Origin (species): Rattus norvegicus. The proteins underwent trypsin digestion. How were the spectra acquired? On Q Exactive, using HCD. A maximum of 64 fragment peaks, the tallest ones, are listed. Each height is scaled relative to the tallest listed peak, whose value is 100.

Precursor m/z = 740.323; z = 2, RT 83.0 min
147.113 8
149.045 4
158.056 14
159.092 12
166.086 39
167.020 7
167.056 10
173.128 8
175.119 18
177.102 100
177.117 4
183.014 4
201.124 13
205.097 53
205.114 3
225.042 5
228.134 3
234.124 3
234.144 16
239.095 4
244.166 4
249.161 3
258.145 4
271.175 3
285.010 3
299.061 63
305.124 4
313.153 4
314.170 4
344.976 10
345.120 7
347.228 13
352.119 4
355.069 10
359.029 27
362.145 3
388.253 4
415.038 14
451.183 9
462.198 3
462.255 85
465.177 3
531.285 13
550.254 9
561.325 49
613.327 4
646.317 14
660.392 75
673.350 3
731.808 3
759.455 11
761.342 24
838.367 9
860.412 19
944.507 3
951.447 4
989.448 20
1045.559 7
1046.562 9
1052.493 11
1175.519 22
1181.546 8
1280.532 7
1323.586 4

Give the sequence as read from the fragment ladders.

The precursor appears at m/z 740.323 with charge 2+; its neutral mass is 1478.631 Da.

y ladder from the C-terminus, baseline water + proton = 19.018:
y1 175.119: +156.101 = R
y ion 531.285: +356.166 = a stretch of undetermined residues
y ion 646.317: +115.032 = D
y ion 761.342: +115.025 = D
y ion 860.412: +99.070 = V
y ion 989.448: +129.036 = E
y ion 1175.519: +186.071 = a gap that may be W, or A + D, or E + G (this step gives no order)
From the last y ion to the intact peptide (MH+): 304.12 = a stretch of undetermined residues

b series, N-terminal residue first, counted from a proton (1.007):
b1 158.056: +157.049 = N with the terminal +43.01
b2 305.124: +147.068 = F
b3 362.145: +57.021 = G

Across the two ladders, b 362.145 to the complement of y 989.448: 129.05 = E

From these steps alone: [Carbamyl]-NFGEEVDD[gap 356.166]R.

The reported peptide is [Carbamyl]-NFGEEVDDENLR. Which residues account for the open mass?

ENL accounts for the 356.166 gap (calc. 356.170).
The peptide's calculated mass is 1478.627 Da.

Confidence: fairly high, 90%
Annotated peaks:
| m/z | ion |
|---|---|
| 158.056 | b1+ |
| 175.119 | y1+ |
| 271.175 | y2-NH3+ |
| 305.124 | b2+ |
| 345.120 | b3-NH3+ |
| 362.145 | b3+ |
| 531.285 | y4+ |
| 646.317 | y5+ |
| 731.808 | prec-NH3++ |
| 761.342 | y6+ |
| 860.412 | y7+ |
| 989.448 | y8+ |
| 1175.519 | y10+ |